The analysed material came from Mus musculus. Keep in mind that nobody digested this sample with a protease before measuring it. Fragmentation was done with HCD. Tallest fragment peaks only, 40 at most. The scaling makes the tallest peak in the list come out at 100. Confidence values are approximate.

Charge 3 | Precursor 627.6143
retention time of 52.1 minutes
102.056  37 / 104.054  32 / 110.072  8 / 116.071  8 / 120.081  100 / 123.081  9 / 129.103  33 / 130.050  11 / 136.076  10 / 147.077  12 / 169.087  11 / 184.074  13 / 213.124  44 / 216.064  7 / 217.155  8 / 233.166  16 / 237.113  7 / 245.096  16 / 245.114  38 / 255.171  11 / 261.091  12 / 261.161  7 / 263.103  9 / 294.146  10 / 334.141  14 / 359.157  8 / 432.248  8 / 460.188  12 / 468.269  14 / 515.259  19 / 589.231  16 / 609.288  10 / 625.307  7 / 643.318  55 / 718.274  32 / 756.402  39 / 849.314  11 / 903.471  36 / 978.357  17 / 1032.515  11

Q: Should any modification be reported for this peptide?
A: Yes, it is modified: oxidation on M2.

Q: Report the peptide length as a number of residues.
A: 16 residues.

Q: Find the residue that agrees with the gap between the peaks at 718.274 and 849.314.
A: With a residue mass of 131.040, methionine (M) matches the gap of 131.040.

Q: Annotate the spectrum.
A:
- 245.114: y2
- 359.157: y4
- 515.259: y5
- 643.318: y6
- 756.402: y7
- 903.471: y8
- 1032.515: y9
- 245.096: b2
- 460.188: b4
- 589.231: b5
- 718.274: b6
- 849.314: b7
- 978.357: b8
- 130.050: y1-H2O
- 625.307: y6-H2O
- 233.166: int(FI-CO)
- 261.091: int(EM)
- 261.161: int(FI)
- 102.056: immonium E
- 104.054: immonium M
- 120.081: immonium F

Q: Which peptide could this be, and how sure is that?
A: PM[+15.9949]SQEEMEFIQRGGPE
P(correct): 0.99

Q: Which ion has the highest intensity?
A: m/z 120.081 is identified as immonium F, representing the immonium ion of phenylalanine.

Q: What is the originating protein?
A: Alpha-ketoglutarate dehydrogenase component 4 (Kgd4, Q9CQX8), residues 87 to 102; the same sequence is also encoded elsewhere (other genes: 1).

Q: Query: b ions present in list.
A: b2, b4, b5, b6, b7 and b8.

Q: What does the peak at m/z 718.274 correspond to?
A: m/z: 718.274 | Ion: b6 | Description: the first 6 residues (PMSQEE), charge 1+